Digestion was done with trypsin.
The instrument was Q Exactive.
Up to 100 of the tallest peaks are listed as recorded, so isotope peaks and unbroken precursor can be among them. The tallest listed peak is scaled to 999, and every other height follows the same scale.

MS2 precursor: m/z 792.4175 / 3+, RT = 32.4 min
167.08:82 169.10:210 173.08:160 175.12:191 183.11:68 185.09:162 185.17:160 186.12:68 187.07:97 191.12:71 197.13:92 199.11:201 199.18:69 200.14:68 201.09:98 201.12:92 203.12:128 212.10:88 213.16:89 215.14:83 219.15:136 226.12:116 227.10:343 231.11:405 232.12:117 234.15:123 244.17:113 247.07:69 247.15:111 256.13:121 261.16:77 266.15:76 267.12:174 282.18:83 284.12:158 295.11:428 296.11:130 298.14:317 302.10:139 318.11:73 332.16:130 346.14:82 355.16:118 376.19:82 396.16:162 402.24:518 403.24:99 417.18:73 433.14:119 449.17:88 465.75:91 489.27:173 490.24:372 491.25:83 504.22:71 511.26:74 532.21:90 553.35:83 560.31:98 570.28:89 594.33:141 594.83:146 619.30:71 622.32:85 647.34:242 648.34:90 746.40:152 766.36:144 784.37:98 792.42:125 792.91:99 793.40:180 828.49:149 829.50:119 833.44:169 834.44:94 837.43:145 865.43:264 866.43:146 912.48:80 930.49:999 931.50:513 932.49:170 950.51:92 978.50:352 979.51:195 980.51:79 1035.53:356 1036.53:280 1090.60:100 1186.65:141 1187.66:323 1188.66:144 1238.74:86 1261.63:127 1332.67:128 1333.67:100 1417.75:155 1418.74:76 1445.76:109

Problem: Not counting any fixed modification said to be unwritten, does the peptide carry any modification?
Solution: Yes, the following: deamidation on N4.

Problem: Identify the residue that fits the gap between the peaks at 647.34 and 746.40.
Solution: Measured gap 99.06 versus residue mass 99.07: a match to valine (V).

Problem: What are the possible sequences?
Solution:
  ARFN(deam)EFVLGPEALPSVSASPASK: good, 90%

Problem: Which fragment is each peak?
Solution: 234.15 y2; 256.13 internal-ASP; 282.18 internal-ALP; 284.12 internal-GPE; 298.14 internal-PEA; 355.16 internal-GPEA; 376.19 internal-EFV; 402.24 y4; 403.24 y4 isotope; 465.75 y10++; 489.27 y5; 490.24 b4; 491.25 b4 isotope; 560.31 y6; 619.30 b5; 622.32 y13++; 647.34 y7; 648.34 y7 isotope; 746.40 y8; 766.36 b6; 792.42 prec+++; 833.44 y9; 834.44 y9 isotope; 837.43 a7; 865.43 b7; 866.43 b7 isotope; 912.48 y10-H2O; 930.49 y10; 931.50 y10 isotope; 950.51 a8; 978.50 b8; 979.51 b8 isotope; 980.51 b8 2nd isotope; 1035.53 b9; 1036.53 b9 isotope; 1261.63 b11; 1332.67 b12; 1333.67 b12 isotope; 1417.75 a13; 1445.76 b13